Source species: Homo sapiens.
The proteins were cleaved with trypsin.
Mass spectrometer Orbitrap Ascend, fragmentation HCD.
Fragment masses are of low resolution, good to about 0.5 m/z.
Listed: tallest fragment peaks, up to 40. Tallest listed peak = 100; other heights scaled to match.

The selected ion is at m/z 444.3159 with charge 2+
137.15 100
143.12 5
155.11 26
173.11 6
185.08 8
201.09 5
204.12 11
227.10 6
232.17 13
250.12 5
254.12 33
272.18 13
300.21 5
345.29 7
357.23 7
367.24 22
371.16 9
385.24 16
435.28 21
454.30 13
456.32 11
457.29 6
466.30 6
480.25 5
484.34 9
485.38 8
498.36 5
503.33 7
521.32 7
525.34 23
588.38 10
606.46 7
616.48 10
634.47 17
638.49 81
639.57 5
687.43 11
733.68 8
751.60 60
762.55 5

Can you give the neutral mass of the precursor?
Computed: 886.617 Da. Method: (m/z − 1.00728) × 2.

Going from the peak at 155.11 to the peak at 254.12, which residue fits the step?
The residue mass of valine (V) is 99.07, which matches the gap of 99.01.

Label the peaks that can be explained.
{"y1+ +K[+8.0142]": 155.11, "y2+ +V": 254.12, "y3+ +L": 367.24, "y4+ +S": 454.30, "y5+ +A": 525.34, "y6+ +L": 638.49, "y7+ +L": 751.60, "b2+ +K[+8.0142]L": 250.12, "b5+ +LAS": 521.32, "b6+ +L": 634.47, "y1-H2O+": 137.15, "b2-H2O+": 232.17, "b3-H2O+": 345.29, "b5-H2O+": 503.33, "b6-H2O+": 616.48, "a6+": 606.46, "p-H2O++": 435.28, "y6+ M+1": 639.57}

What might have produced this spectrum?
K[+8.0142]LLASLVK[+8.0142]
Match confidence: 0.99

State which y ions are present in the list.
y1, y2, y3, y4, y5, y6 and y7.

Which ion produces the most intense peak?
The peak at m/z 137.15 comes from y1-H2O+, that is, the last residue (K), charge 1+ after loss of water.

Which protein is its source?
Transcription intermediary factor 1-beta (TRIM28, Q13263), residues 254 to 261.

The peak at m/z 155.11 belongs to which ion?
The ion y1+ accounts for m/z 155.11: the last residue (K), charge 1+.